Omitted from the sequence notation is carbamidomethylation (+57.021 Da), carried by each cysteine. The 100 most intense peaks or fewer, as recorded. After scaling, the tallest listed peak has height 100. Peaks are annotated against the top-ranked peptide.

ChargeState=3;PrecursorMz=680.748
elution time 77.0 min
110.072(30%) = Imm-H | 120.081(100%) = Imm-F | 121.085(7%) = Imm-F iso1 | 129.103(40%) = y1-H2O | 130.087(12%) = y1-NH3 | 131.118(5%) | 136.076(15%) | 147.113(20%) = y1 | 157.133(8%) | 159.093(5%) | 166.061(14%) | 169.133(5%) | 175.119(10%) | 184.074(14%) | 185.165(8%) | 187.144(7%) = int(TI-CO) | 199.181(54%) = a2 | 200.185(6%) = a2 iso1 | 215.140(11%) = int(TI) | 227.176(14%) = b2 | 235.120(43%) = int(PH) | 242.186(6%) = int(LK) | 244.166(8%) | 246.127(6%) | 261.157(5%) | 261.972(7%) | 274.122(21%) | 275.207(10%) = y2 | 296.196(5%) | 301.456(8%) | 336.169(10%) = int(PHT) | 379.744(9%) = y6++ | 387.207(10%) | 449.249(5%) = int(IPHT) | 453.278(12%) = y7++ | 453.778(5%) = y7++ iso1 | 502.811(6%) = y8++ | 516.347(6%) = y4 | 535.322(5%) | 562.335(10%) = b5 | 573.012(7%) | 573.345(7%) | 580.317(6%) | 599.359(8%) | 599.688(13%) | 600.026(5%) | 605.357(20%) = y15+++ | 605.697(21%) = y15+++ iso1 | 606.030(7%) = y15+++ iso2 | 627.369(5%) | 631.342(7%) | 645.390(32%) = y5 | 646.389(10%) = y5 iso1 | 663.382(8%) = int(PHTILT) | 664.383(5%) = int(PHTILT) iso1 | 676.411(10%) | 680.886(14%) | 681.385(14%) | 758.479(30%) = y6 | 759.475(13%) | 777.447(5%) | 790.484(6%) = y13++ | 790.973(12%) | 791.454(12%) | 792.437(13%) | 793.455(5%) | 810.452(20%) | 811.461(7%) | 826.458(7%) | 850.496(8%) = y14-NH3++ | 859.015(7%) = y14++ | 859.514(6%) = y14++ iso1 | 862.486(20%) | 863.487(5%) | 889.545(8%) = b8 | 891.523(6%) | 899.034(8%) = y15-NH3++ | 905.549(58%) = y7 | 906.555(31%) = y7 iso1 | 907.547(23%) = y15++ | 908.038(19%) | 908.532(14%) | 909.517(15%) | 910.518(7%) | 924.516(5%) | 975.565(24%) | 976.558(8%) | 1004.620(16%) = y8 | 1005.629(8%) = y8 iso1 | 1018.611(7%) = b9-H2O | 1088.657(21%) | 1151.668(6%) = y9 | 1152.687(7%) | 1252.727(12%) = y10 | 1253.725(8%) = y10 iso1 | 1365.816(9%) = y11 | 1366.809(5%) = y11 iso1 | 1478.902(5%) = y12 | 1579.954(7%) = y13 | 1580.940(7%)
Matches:
  LIPHTILTFVFLEQLKK | 99%
Explained intensity: 61%
Bonds covered: 14 of 16
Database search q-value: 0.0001
Source protein: Mitochondrial dicarboxylate carrier (slc25a10b, Q7ZWA7)
Residues: 262-278
Order taken from the database: Q14-L15

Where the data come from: Sample organism: Danio rerio. Sample conditions: material: gastrointestinal tract. Digestion enzyme: trypsin. Run on Q Exactive HF, fragmented with HCD.